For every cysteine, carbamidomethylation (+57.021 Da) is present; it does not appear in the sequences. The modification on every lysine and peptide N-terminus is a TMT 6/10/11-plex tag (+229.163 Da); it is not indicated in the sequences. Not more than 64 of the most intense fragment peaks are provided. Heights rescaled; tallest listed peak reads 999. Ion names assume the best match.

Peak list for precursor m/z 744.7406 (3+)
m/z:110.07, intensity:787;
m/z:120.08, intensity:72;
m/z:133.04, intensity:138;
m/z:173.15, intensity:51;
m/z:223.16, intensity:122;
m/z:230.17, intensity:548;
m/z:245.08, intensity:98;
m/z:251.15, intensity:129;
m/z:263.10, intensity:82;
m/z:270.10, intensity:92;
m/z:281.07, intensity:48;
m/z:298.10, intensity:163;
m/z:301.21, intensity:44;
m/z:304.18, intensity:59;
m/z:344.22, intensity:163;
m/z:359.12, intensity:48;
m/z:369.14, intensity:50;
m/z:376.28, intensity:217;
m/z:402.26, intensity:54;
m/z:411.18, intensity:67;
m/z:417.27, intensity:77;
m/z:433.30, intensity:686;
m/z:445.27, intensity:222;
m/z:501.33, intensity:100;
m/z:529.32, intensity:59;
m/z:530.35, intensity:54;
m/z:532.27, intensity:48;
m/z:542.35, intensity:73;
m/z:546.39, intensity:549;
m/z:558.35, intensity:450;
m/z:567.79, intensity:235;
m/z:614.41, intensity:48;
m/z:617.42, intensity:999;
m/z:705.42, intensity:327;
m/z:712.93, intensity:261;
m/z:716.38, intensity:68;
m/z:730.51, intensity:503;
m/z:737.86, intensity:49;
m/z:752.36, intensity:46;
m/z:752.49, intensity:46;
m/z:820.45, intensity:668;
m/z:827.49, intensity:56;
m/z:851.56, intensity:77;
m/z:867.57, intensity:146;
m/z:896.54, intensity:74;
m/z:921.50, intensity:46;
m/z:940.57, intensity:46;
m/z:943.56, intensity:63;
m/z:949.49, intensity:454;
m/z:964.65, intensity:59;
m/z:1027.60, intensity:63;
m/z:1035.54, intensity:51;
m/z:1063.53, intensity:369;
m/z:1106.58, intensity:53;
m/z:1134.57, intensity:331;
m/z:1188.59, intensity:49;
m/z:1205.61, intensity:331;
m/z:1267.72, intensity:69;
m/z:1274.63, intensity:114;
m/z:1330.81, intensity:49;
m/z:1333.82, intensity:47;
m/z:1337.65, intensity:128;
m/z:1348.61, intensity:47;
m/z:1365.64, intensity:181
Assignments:
m/z 617.42: y4
m/z 110.07: immonium H
m/z 433.30: y2
m/z 820.45: b5
m/z 546.39: y3
m/z 230.17: intact tag
m/z 730.51: y5
m/z 949.49: b6
m/z 558.35: b3
m/z 1063.53: b7
m/z 1134.57: b8
m/z 1205.61: b9
m/z 705.42: b4
m/z 445.27: b2
m/z 376.28: y1
m/z 1365.64: b10
m/z 298.10: CH internal
m/z 344.22: b1
m/z 867.57: y6
m/z 133.04: immonium C(cam)
m/z 251.15: HL internal
m/z 1337.65: a10
m/z 223.16: HL-CO internal
m/z 245.08: DE internal
m/z 270.10: CH-CO internal
m/z 263.10: FD internal
m/z 417.27: a2
m/z 120.08: immonium F
m/z 411.18: CHL internal
m/z 1027.60: y7
m/z 530.35: a3
m/z 1106.58: a8
m/z 1035.54: a7
m/z 369.14: ACH internal
m/z 1188.59: b9-NH3
m/z 359.12: DEN internal
m/z 1348.61: b10-NH3
m/z 921.50: a6
Ranking: {"NTLFDENAACHLALGK": "very high"}
Modified residues: only the fixed ones; Calculated monoisotopic mass: 2231.1774 Da; Mass error: +10.1 ppm; Protein match: Peptidase M29 aminopeptidase II (Dhaf_2902, B8FYK2); Protein's organism: Desulfitobacterium hafniense; Precursor neutral mass: 2231.200 Da; Specificity: one end was not made by the enzyme

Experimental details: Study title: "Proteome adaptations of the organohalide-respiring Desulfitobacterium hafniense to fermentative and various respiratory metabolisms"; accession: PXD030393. The sample analysed here came from Desulfitobacterium hafniense DCB-2. Recorded for this sample: strain: DCB-2; material: cells; extract: OFF-Gel peptide fraction; fraction: 05. Protein cleavage by trypsin. Fragmentation: HCD; instrument: Orbitrap Fusion Lumos.